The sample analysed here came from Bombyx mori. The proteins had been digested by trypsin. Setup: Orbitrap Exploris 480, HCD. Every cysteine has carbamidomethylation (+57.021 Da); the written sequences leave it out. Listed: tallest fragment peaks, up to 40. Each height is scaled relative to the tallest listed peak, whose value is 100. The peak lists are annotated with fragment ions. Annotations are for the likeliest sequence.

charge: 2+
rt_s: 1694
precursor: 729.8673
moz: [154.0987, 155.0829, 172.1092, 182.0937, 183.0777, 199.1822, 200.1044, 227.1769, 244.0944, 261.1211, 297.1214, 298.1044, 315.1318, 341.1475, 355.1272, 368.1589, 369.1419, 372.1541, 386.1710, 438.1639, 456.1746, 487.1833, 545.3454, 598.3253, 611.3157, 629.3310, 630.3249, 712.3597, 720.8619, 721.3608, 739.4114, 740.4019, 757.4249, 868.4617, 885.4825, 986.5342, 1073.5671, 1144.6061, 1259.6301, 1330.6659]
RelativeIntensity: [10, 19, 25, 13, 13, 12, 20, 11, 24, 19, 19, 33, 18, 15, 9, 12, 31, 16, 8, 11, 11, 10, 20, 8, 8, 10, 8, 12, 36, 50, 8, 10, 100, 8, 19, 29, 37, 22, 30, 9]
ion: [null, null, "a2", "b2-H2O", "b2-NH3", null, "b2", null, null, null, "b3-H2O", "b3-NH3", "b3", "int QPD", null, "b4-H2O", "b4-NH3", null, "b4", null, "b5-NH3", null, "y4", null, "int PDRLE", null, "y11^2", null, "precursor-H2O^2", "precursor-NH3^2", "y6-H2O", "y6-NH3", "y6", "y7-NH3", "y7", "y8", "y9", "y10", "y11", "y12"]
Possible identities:
  QADASTQPDRLEK: 99%
Modified residues: none
Theoretical neutral mass: 1457.7110 Da
Error: +6.2 ppm
Intensity explained: 78%
Protein match: Uncharacterized protein (101744109, A0A8R1WIC9)
Protein positions: 262-274
Organism: Bombyx mori
Precursor neutral mass: 1457.720 Da
Order not fixed by the main ion series: P8-D9, R10-K13